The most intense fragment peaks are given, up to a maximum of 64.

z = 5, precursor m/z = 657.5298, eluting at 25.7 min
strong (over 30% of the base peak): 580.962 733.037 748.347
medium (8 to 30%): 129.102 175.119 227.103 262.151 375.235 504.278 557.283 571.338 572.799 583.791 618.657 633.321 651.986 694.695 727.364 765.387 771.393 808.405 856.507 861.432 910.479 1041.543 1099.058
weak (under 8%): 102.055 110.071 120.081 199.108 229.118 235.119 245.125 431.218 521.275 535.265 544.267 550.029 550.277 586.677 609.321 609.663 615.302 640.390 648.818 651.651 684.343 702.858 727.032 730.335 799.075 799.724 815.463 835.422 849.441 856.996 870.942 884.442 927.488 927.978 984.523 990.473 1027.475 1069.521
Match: ERVPSGMHARPSVHQALLDDPELDEEISR
Probability: 99%
Chemical formula: C138H223N43O48S; Intensity explained: 73%; Bonds covered: 15 of 28; Protein match: 3'-phosphate/5'-hydroxy nucleic acid ligase (Amuc_0909, B2UQK6); Stretches of unproven order: E1-V13, L18-D19
Identified fragments: 102.055 a1; 110.071 immonium H; 175.119 y1; 199.108 internal-PE-CO; 227.103 internal-PE; 229.118 internal-LD; 245.125 y2-NH3; 262.151 y2; 375.235 y3; 431.218 y7²⁺; 504.278 y4; 535.265 y9-H2O²⁺; 544.267 y9²⁺; 557.283 b15³⁺; 580.962 b16³⁺; 618.657 b17³⁺; 633.321 y5; 694.695 b19³⁺; 702.858 b13²⁺; 730.335 y6-H2O; 733.037 b20³⁺; 748.347 y6; 765.387 b21³⁺; 771.393 b14²⁺; 808.405 b22³⁺; 835.422 b15²⁺; 861.432 y7; 870.942 b16²⁺; 884.442 b24³⁺; 927.488 b17²⁺; 990.473 y8; 1041.543 b19²⁺; 1069.521 y9-H2O; 1099.058 b20²⁺

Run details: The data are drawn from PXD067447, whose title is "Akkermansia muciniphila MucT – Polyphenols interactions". The origin of the sample is Akkermansia muciniphila ATCC BAA-835. Enzymatic digestion was performed using trypsin. Instrument: Orbitrap Exploris 480 (fragmentation by HCD).